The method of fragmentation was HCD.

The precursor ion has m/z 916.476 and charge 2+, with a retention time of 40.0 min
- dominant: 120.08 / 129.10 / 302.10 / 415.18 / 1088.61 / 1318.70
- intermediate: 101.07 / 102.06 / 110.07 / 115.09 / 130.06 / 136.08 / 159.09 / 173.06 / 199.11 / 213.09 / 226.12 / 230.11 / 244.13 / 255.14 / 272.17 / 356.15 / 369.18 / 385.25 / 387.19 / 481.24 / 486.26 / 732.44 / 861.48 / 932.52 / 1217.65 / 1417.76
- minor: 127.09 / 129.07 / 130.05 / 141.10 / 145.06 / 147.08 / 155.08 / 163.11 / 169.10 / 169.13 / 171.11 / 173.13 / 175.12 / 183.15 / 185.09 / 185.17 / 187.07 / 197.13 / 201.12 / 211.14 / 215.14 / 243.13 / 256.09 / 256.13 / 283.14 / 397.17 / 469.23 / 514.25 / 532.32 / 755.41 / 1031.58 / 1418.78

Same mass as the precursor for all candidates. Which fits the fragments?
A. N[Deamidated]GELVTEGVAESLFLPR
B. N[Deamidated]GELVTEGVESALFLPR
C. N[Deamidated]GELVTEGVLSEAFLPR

Which one? A, N[Deamidated]GELVTEGVAESLFLPR.

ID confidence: 0.99
Annotated peaks: [(102.06, "imm. E"), (120.08, "imm. F"), (145.06, "a2"), (171.11, "int. VA"), (173.06, "b2"), (173.13, "int. VT-CO"), (175.12, "y1"), (183.15, "int. LP-CO"), (187.07, "int. GE"), (201.12, "int. VT"), (211.14, "int. LP"), (215.14, "int. EL-CO"), (243.13, "int. EL"), (255.14, "y2-NH3"), (272.17, "y2"), (302.10, "b3"), (385.25, "y3"), (387.19, "a4"), (397.17, "b4-H2O"), (415.18, "b4"), (486.26, "a5"), (514.25, "b5"), (532.32, "y4"), (732.44, "y6"), (861.48, "y7"), (932.52, "y8"), (1031.58, "y9"), (1088.61, "y10"), (1217.65, "y11"), (1318.70, "y12"), (1417.76, "y13")]